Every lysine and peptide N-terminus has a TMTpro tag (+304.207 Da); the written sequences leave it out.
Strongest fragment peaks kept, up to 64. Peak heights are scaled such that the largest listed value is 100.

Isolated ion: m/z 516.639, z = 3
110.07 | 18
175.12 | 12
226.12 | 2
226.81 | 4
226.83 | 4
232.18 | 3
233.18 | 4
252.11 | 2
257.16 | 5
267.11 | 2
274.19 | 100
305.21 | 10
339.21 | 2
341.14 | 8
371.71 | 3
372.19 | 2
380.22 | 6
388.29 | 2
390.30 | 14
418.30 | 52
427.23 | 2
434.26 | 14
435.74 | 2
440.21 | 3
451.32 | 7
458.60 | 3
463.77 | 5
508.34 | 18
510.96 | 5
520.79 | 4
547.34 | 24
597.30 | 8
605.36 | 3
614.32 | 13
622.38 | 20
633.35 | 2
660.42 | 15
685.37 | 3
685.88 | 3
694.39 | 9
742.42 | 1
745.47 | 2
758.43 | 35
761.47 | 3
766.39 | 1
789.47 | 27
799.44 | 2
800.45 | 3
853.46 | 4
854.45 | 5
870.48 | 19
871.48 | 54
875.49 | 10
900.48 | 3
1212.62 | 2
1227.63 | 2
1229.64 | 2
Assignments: 451.32 [y1+ +K] | 508.34 [y2+ +G] | 622.38 [y3+ +N] | 380.22 [y4++ +H] | 434.26 [b1+ +E] | 547.34 [b2+ +L] | 660.42 [b3+ +I] | 789.47 [b4+ +E] | 463.77 [b5++ +H] | 520.79 [b6++ +N] | 605.36 [y3-NH3+] | 742.42 [y4-NH3+] | 371.71 [y4-NH3++] | 870.48 [y5-H2O+] | 435.74 [y5-H2O++] | 761.47 [a4+] | 510.96 [precursor-NH3+++] | 110.07 [H immonium] | 305.21 [whole tag]
Hits:
#1 ELIEHNGK | 99%
Mods: only the fixed ones | Monoisotopic mass: 1546.8964 Da | Intensity explained: 34% | Bond coverage: 7 of 7 | Precursor neutral mass: 1546.895 Da | Order taken from the database: none

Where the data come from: The peptides come from proteins digested with trypsin. Which instrument? Orbitrap Fusion Lumos.